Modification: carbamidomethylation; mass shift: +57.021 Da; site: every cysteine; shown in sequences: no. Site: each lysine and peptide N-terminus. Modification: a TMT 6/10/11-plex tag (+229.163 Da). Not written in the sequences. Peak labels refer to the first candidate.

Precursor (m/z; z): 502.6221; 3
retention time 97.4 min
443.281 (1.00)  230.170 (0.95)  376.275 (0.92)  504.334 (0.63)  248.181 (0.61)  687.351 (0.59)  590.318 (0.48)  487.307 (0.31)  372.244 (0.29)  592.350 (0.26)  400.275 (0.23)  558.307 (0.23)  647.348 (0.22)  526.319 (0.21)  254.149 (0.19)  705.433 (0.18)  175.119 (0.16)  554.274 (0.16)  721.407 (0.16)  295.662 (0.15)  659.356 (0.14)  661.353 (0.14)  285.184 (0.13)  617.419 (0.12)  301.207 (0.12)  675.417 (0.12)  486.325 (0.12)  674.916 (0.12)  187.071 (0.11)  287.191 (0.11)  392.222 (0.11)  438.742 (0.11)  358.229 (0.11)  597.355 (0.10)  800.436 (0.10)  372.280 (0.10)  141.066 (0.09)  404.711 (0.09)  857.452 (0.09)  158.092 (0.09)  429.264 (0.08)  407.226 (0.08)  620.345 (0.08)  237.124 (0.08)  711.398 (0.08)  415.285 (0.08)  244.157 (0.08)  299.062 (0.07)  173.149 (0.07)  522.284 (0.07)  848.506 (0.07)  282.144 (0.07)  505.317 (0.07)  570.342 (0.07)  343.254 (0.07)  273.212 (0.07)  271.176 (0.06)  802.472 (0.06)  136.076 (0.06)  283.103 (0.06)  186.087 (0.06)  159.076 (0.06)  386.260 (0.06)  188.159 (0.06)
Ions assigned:
mz,ion
376.275,y1 +K
504.334,y2 +Q
617.419,y3 +L
301.207,b1 +A
372.244,b2 +A
443.281,b3 +A
590.318,b4 +M(+15.99)
661.353,b5 +A
486.325,y2-H2O
487.307,y2-NH3
244.157,y2-NH3++
526.319,b4-CH4SO
597.355,b5-CH4SO
711.398,b6-CH4SO
273.212,a1
415.285,a3
230.170,cleaved tag
Match: AAAM(+15.99)ANNLQK - 99%
Elemental formula: C58[13C]8H114N16[15N]2O19S; Error: +0.5 ppm; Backbone bonds with an ion: 8 of 9; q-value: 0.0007; Residues whose order the peaks leave open: none

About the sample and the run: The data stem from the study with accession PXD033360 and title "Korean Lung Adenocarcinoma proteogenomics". The analysed material came from Homo sapiens. Enzymatic digestion was performed using trypsin. The peptide ions were fragmented by HCD; the mass spectrometer was Q Exactive.